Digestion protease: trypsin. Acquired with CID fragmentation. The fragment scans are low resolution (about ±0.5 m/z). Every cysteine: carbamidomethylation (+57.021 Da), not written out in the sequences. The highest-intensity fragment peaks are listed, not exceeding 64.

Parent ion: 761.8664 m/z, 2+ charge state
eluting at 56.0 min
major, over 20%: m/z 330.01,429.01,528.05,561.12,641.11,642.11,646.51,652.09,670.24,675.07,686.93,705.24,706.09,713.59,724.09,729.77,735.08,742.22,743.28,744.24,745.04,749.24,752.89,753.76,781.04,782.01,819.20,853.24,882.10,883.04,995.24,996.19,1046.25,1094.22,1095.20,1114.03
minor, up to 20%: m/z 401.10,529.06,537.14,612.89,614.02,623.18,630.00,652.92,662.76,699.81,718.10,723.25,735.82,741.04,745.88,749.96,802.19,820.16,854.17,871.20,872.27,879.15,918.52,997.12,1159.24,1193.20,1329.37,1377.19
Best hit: DDVVVLTEDNFEK - 99%
PTMs: none | Elemental formula: C66H103N15O26 | Monoisotopic mass: 1521.7199 Da | Cleavages seen: 7 of 12 | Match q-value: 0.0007 | Measured neutral mass: 1521.718 Da
Annotation: b3 330.01; a4 401.10; b4 429.01; b5 528.05; b5 isotope 529.06; y4 537.14; b6-H2O 623.18; b6 641.11; b6 isotope 642.11; y5 652.09; y5 isotope 652.92; b7-H2O 724.09; b7 742.22; precursor-H2O++ 752.89; y6 781.04; y6 isotope 782.01; b8-H2O 853.24; b8-H2O isotope 854.17; b8 871.20; y7 882.10; y7 isotope 883.04; y8 995.24; y8 isotope 996.19; y9 1094.22; y9 isotope 1095.20